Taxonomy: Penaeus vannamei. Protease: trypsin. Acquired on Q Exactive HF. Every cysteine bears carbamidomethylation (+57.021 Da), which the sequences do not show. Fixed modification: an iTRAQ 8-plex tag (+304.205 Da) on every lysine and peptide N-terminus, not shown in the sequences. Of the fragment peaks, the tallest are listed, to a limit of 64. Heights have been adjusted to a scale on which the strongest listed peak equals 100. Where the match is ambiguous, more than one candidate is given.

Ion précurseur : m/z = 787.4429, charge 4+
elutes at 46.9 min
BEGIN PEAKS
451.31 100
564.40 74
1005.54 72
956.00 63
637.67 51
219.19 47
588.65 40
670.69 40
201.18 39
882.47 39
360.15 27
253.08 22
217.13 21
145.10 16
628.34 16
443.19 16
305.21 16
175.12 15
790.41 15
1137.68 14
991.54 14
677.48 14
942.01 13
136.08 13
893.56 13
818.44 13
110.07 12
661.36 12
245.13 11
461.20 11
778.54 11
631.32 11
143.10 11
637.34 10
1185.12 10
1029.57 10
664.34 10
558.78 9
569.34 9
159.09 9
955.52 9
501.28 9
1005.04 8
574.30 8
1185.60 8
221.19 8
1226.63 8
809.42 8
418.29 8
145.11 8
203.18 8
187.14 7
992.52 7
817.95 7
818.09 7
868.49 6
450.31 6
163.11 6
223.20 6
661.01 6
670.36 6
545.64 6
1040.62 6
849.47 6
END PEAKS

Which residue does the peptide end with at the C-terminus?
Lysine, written K.

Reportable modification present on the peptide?
No, there is none to report.

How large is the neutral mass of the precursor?
Mass (neutral) 3145.742 Da, computed as (m/z − 1.00728) × 4.

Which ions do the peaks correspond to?
y1 451.31 | y2 564.40 | y3 677.48 | y5 893.56 | y6 1040.62 | y7 1137.68 | y7++ 569.34 | b9++ 817.95 | b9+++ 545.64 | b10++ 882.47 | b10+++ 588.65 | b11++ 956.00 | b11+++ 637.67 | b12++ 1005.54 | b12+++ 670.69 | b15++ 1185.12 | b15+++ 790.41 | b16-H2O++ 1226.63 | internal PF-CO 217.13 | internal PF 245.13 | internal PFD 360.15 | internal PFDT 461.20

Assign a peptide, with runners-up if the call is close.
{"RPEEEEKGAEFVPFDTLLK": 0.99}

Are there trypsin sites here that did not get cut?
1 left uncut: after K7.

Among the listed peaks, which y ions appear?
y1, y2, y3, y5, y6 and y7.